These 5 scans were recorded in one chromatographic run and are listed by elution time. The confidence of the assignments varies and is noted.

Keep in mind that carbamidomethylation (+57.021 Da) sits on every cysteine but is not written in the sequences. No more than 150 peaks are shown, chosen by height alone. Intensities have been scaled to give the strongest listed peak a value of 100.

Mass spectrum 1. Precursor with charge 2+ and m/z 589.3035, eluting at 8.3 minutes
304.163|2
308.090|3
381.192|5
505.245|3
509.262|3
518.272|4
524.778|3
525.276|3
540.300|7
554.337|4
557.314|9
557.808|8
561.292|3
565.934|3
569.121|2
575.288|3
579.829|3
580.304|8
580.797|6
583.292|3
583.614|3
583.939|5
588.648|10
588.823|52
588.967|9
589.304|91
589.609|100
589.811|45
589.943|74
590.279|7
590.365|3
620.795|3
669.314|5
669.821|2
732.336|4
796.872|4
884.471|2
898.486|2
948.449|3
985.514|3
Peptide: unidentified

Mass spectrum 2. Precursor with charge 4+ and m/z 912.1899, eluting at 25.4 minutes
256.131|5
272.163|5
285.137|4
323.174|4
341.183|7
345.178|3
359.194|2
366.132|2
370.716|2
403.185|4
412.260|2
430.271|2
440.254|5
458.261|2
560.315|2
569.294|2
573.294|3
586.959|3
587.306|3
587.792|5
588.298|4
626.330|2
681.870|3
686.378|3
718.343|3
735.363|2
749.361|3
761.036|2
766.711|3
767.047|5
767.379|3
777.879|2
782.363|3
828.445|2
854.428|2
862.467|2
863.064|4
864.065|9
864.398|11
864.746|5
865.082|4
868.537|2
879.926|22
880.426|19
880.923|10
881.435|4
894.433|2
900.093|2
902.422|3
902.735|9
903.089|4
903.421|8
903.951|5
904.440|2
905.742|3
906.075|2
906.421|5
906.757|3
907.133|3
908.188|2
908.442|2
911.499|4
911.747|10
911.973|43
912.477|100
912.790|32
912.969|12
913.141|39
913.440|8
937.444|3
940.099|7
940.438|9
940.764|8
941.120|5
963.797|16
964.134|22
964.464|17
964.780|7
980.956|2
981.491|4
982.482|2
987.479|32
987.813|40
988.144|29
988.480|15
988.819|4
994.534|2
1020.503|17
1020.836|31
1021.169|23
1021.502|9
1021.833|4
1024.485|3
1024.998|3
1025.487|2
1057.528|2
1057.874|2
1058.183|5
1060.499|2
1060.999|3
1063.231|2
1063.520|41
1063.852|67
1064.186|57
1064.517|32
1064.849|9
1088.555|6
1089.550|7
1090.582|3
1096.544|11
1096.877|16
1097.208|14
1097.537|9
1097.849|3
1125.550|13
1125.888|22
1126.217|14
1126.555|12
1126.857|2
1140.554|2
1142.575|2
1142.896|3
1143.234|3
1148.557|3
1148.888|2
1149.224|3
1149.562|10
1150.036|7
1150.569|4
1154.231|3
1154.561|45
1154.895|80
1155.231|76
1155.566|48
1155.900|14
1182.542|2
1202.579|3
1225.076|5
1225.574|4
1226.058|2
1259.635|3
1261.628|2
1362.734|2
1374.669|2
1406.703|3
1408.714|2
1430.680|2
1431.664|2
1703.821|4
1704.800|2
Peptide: AISSVEVAALDARDEASSDPVSSVDMSSEGGTPPRR - 90%
PTMs: none; Cleavages seen: 17 of 35; Species: Myxococcus xanthus; Order not shown by the fragments: A12-A16, P20-D25, M26-E29, G30-R36
Identified fragments: y34+++ isotope at 1154.895, y34+++ 2nd isotope at 1155.231, y31+++ isotope at 1063.852, y31+++ 2nd isotope at 1064.186, y34+++ 3rd isotope at 1155.566, y34+++ at 1154.561, y31+++ at 1063.520, y29+++ isotope at 987.813, y29+++ at 987.479, y31+++ 3rd isotope at 1064.517, y30+++ isotope at 1020.836, y29+++ 2nd isotope at 988.144, y30+++ 2nd isotope at 1021.169, y33+++ isotope at 1125.888, y28+++ isotope at 964.134, y17++ at 879.926, y17++ isotope at 880.426, y28+++ 2nd isotope at 964.464, y30+++ at 1020.503, y28+++ at 963.797, y32+++ isotope at 1096.877, y29+++ 3rd isotope at 988.480, y32+++ 2nd isotope at 1097.208, y33+++ 2nd isotope at 1126.217, y33+++ at 1125.550, y33+++ 3rd isotope at 1126.555, y32+++ at 1096.544, y25+++ isotope at 864.398, y17++ 2nd isotope at 880.923, y27+++ isotope at 940.438, y25+++ at 864.065, y30+++ 3rd isotope at 1021.502, y32+++ 3rd isotope at 1097.537, b4-H2O at 341.183, y27+++ at 940.099, y11++ at 587.792, b5-H2O at 440.254, b3 at 272.163, internal GTP at 256.131, internal SSVE at 403.185, y11++ isotope at 588.298, b6 at 587.306, b7 at 686.378, y26+++ at 902.422, y17+++ at 586.959, y18++ at 937.444, y20++ at 1024.485, y7++ at 370.716, y35++++ at 894.433, y19++ at 980.956, b6-H2O at 569.294, b4 at 359.194, a5 at 430.271, b5 at 458.261, b9 at 828.445

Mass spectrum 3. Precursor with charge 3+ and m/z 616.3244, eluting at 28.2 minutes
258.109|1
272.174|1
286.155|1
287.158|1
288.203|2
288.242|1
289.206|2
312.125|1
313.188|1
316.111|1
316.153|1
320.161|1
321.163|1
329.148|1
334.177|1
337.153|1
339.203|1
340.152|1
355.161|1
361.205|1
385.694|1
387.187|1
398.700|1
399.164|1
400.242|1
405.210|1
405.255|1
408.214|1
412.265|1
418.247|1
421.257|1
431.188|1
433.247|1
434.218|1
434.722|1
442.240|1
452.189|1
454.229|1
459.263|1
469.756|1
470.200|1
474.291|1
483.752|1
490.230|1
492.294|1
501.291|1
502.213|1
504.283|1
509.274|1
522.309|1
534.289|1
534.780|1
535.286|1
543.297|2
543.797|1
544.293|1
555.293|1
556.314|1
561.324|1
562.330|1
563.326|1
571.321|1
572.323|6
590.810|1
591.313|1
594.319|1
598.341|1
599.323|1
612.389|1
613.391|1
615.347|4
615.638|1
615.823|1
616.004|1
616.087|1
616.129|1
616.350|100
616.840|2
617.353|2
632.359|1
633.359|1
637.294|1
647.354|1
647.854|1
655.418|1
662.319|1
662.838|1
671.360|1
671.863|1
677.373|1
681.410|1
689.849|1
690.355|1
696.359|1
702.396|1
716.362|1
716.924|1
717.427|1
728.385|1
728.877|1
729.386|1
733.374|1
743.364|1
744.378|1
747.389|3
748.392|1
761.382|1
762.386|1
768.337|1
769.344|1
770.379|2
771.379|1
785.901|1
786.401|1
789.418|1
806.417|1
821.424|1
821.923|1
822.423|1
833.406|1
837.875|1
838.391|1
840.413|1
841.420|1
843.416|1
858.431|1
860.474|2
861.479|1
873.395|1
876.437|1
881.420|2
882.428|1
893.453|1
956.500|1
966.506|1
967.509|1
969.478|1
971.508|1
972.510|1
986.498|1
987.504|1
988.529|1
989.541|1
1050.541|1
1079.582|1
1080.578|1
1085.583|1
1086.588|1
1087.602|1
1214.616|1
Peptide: no confident match
Some peaks fit a peptide that may have been co-isolated: AAIRDENPVLMFEGER, charge 3, m/z 616.31; its peaks: b4 at 412.265, y5 at 637.294, y6 at 768.337, b7 at 770.379, y7 at 881.420, b9 at 966.506, b10 at 1079.582

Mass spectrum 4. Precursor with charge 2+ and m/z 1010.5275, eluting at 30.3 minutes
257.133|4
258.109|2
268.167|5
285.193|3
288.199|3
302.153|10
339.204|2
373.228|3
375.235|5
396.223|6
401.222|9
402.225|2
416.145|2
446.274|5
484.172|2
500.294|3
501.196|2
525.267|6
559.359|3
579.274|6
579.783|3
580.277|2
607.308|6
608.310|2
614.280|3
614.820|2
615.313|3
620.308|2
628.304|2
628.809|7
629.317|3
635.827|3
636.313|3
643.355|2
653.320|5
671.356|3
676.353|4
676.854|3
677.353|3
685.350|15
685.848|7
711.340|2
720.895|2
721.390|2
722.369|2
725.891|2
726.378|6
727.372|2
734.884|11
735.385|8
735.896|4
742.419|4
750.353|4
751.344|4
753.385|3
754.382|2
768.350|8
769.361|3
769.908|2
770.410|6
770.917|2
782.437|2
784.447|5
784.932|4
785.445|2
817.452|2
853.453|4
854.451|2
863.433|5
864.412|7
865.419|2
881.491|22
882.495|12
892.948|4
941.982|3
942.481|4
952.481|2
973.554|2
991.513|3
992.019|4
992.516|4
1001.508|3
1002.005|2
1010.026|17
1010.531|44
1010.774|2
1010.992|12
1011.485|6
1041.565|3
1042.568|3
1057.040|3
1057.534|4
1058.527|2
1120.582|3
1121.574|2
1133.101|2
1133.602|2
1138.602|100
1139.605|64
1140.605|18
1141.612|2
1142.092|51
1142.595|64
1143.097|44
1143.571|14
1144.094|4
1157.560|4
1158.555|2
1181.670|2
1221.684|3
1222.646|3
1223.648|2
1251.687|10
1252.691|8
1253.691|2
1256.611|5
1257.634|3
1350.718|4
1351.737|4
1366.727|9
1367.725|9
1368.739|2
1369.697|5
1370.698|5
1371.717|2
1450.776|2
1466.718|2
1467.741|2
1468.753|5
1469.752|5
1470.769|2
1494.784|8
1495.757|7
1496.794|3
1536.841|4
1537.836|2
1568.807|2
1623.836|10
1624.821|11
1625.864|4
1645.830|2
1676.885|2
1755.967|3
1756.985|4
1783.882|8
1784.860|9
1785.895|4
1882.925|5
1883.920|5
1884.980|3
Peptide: no peptide assigned
Some peaks fit a peptide that may have been co-isolated: GPLQEQDIPCPPQLASLR, charge 2, m/z 1010.02; its peaks: b3 at 268.167, y3 at 375.235, b4 at 396.223, y4 at 446.274, b5 at 525.267, y5 at 559.359, b7 at 768.350, y10 at 1138.602, y11 at 1251.687

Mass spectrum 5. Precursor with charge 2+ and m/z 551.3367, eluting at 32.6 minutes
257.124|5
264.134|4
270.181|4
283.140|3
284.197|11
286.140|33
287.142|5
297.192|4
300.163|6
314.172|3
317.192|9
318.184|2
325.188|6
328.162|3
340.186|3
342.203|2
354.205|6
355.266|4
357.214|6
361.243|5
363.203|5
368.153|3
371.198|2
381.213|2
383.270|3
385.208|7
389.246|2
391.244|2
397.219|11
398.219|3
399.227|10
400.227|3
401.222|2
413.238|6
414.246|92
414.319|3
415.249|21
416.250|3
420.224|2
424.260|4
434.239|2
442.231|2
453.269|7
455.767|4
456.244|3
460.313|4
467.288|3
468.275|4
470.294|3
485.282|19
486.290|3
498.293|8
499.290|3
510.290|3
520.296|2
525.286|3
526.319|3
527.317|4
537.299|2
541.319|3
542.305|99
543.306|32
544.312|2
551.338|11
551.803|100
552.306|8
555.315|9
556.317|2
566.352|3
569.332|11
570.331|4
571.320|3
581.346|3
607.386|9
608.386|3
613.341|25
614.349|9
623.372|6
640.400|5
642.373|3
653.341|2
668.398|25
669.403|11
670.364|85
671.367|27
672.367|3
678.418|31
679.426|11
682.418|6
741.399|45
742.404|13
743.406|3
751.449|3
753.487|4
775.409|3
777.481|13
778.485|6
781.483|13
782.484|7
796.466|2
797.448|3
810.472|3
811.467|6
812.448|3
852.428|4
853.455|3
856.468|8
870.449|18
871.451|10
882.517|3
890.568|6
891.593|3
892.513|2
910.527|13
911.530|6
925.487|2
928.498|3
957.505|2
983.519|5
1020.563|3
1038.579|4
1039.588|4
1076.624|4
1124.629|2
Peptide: unidentified

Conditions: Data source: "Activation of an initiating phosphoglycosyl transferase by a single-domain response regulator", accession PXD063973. Organism of origin: Myxococcus xanthus DK 1622. Sample conditions: strain: DK1622 background; material: cells. Proteolytic enzyme: trypsin. MS instrument: Orbitrap Exploris 480 | fragmentation: HCD.